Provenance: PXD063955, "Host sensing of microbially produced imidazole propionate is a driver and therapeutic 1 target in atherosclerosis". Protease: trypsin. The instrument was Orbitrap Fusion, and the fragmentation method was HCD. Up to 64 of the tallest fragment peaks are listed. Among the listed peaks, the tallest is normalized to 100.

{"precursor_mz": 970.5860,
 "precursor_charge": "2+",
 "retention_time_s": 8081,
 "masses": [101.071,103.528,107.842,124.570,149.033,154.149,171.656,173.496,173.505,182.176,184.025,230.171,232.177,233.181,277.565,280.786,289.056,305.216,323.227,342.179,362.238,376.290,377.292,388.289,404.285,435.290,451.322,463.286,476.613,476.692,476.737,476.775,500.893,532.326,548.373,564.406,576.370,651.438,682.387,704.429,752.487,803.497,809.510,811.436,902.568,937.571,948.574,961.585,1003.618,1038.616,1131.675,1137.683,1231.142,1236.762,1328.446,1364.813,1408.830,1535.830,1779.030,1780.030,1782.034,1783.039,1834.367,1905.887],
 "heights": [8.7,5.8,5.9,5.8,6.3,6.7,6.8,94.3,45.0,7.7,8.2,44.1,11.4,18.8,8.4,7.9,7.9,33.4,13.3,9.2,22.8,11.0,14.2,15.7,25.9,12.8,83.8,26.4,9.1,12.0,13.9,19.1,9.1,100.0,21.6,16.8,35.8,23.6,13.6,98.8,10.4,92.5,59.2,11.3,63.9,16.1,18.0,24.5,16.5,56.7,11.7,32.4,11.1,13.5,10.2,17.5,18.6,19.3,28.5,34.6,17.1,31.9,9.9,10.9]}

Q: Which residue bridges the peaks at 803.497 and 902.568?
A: Delta = 99.071; match: valine (V) (residue mass 99.068).

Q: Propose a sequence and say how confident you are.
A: [TMTpro]-GTIQVVTQGTSLK[TMTpro]
Posterior probability: 0.99

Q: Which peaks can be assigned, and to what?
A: 451.322 y1, 564.406 y2, 651.438 y3, 752.487 y4, 809.510 y5, 937.571 y6, 1038.616 y7, 1137.683 y8, 1236.762 y9, 1364.813 y10, 362.238 b1, 463.286 b2, 576.370 b3, 704.429 b4, 803.497 b5, 902.568 b6, 1003.618 b7, 1131.675 b8, 435.290 a2, 548.373 a3, 961.585 parent-H2O^2, 101.071 imm Q, 305.216 whole tag

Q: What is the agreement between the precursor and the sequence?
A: The expected m/z is 970.5872, making the error -1.3 ppm.

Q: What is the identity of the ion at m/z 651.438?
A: Ion y3 is the peak at m/z 651.438: the last 3 residues (SLK), charge 1+.